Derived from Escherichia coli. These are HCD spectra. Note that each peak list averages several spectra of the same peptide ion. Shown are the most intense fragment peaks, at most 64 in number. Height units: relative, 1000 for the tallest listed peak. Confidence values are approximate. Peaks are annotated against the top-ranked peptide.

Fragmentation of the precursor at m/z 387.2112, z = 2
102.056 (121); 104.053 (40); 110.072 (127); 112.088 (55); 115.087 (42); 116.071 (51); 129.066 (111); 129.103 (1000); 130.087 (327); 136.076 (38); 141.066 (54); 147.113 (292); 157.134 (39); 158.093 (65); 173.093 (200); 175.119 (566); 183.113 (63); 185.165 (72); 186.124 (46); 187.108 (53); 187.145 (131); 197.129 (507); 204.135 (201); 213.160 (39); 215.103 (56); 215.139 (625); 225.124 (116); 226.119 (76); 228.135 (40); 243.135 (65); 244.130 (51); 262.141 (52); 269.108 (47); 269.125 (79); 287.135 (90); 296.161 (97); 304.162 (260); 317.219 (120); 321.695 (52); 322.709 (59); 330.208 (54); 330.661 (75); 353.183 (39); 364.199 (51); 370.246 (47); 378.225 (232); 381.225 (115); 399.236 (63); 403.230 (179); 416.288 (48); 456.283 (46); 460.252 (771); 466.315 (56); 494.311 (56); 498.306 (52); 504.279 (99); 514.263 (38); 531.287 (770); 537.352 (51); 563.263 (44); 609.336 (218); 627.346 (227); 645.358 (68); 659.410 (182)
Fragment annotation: 175.119 y1, 304.162 y2, 403.230 y3, 460.252 y4, 531.287 y5, 243.135 b2, 158.093 y1-NH3, 287.135 y2-NH3, 514.263 y5-NH3, 627.346 y6-NH3, 225.124 b2-H2O, 296.161 b3-H2O, 353.183 b4-H2O, 102.056 a1, 215.139 a2, 129.066 int(AG), 228.135 int(AGV), 112.088 imm(R-NH3)
Peptide candidates:
- ELAGVER - high
Molecular formula: C32H56N10O12 | Protein match: D-2-hydroxyglutarate dehydrogenase (ydiJ, P77748) | Residues whose order the peaks leave open: E1-L2